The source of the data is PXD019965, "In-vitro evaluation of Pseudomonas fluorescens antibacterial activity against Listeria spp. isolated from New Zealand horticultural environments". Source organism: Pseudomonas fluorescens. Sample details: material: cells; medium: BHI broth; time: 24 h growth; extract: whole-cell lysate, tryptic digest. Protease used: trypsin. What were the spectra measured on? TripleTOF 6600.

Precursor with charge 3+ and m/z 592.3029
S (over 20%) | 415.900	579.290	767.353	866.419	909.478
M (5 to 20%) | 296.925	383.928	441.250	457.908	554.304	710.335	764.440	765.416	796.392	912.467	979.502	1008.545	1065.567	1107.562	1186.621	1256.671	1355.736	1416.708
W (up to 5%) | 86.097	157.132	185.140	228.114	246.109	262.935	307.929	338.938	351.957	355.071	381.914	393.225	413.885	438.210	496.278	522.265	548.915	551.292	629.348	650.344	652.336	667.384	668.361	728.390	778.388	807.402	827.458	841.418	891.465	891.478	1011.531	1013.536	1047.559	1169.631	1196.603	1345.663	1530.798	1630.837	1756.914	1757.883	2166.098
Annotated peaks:
393.225,y3
522.265,y4
579.290,y5
710.335,y6
767.353,y7
866.419,y8
979.502,y9
1107.562,y10
1345.663,y12
1416.708,y13
1630.837,y15
246.109,b3
796.392,b8
909.478,b9
1008.545,b10
1065.567,b11
1196.603,b12
807.402,y15-NH3(2+)
778.388,b8-H2O
891.465,b9-H2O
1047.559,b11-H2O
438.210,ATHQ internal
86.097,immonium L/I
What it could be: {"SGTLATHQIVGMGEAFR": 0.99}
Modified residues: none | Elemental formula: C76H123N23O24S | Explained intensity: 61% | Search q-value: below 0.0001 | Protein match: Cysteine desulfurase IscS (iscS, Q3K7A5) | Residues: 241-257 | Order not fixed by the main ion series: S1-G2, T6-H7, A15-R17